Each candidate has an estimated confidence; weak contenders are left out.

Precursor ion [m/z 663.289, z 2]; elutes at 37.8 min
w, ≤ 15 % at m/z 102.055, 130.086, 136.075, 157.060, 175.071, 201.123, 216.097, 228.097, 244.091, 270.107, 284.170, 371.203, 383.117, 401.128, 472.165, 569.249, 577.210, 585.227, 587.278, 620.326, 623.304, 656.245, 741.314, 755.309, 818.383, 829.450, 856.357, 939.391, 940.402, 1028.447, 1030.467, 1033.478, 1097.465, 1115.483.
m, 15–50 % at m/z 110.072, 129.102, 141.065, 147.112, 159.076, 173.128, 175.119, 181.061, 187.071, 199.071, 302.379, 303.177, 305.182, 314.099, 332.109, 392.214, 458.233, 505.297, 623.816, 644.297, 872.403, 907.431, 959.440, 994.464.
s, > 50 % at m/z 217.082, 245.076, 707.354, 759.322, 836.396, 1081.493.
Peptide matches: {"DESSAESDISSAK": "very high, 99%"}
Mods: none
Calculated monoisotopic mass: 1324.5630 Da
Bond coverage: 10 of 12
Order not fixed by the main ion series: D1-E2, S11-A12
Peaks accounted for: 217.082 [a2], 245.076 [b2], 1081.493 [y11], 707.354 [y7], 836.396 [y8], 907.431 [y9], 994.464 [y10], 392.214 [y4], 129.102 [y1-H2O], 314.099 [b3-H2O], 147.112 [y1], 159.076 [internal SA], 505.297 [y5], 332.109 [b3], 305.182 [y3], 141.065 [internal SA-H2O], 620.326 [y6], 201.123 [y2-NH3], 818.383 [y8-H2O], 401.128 [b4-H2O], 472.165 [b5-H2O], 157.060 [internal SS-H2O], 102.055 [immonium E], 175.071 [internal SS], 130.086 [y1-NH3]

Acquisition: Species listed for the study: Mus musculus and Rattus norvegicus. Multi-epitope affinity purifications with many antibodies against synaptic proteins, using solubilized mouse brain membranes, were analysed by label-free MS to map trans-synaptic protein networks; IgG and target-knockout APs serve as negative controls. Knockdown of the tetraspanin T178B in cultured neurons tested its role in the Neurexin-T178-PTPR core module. Experimental condition: material: brain membrane fraction; treatment: none (input membranes); method: Q Exactive HF-X, HCD top25. The proteins were cleaved with trypsin. Precursor fragmentation: HCD.